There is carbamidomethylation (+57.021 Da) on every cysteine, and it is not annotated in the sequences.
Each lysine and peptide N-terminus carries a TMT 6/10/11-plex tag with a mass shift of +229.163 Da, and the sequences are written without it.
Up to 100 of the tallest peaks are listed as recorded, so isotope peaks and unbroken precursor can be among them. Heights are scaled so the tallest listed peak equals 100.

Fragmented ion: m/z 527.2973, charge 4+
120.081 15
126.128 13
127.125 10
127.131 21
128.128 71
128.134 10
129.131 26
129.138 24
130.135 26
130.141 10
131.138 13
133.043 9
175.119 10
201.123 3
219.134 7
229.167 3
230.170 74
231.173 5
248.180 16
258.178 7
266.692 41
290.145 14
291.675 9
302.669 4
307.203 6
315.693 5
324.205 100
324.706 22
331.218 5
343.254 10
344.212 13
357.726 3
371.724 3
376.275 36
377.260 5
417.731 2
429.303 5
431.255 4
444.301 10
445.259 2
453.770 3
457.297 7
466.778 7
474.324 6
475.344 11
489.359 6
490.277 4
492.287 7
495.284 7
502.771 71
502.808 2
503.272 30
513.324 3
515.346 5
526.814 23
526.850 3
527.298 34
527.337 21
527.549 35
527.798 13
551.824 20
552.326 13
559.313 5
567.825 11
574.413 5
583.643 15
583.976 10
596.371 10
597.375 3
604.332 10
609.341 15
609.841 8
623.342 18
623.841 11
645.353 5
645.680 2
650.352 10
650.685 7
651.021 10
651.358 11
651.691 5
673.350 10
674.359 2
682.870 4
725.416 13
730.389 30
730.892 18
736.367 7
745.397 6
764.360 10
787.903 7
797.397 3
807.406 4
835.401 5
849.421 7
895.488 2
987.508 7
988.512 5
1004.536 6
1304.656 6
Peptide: NLREFDLQVDN(deam)RK (confident, 99%)
Modified residues: deamidation on N11
Elemental formula: C86[13C]8H154N24[15N]2O28
Mass error: -1.6 ppm
Share of listed intensity explained: 73%
Bond coverage: 11 of 12
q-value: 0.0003
Protein: Laminin subunit gamma-2 (LAMC2, Q13753)
Precursor neutral mass: 2105.160 Da
Residues whose order the peaks leave open: V9-D10
Peak labels: {"120.081": "imm F", "126.128": "tag reporter", "127.125": "tag reporter", "127.131": "tag reporter", "128.128": "tag reporter", "128.134": "tag reporter", "129.131": "tag reporter", "129.138": "tag reporter", "130.135": "tag reporter", "130.141": "tag reporter", "131.138": "tag reporter", "230.170": "intact tag", "231.173": "intact tag 13C", "258.178": "y2-NH3++", "266.692": "y2++", "307.203": "b3++", "315.693": "y3-NH3++", "324.205": "y3++", "324.706": "y3++ 13C", "344.212": "b1", "371.724": "b4++", "376.275": "y1", "429.303": "a2", "431.255": "y5++", "445.259": "b5++", "457.297": "b2", "495.284": "y6++", "502.771": "b6++", "503.272": "b6++ 13C", "515.346": "y2-NH3", "527.298": "precursor++++", "527.549": "precursor++++ 13C", "527.798": "precursor++++ 13C2", "551.824": "y7++", "552.326": "y7++ 13C", "559.313": "b7++", "596.371": "b3-NH3", "597.375": "b3-NH3 13C", "609.341": "y8++", "609.841": "y8++ 13C", "623.342": "b8++", "623.841": "b8++ 13C", "682.870": "y9++", "725.416": "b4-NH3", "730.389": "b10++", "730.892": "b10++ 13C", "745.397": "y4-NH3", "787.903": "b11++", "987.508": "b6-NH3", "988.512": "b6-NH3 13C", "1004.536": "b6"}

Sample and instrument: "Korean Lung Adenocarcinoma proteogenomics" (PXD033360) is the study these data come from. Sample source (organism): Homo sapiens. The sample: material: lung tissue; clinical group: never-smoker lung adenocarcinoma without EGFR or ALK alteration; extract: tryptic peptides, high-pH reversed-phase fraction, global proteome; fraction: 15. The protein sample was treated with trypsin for digestion. MS2 spectra: HCD, acquired on Q Exactive.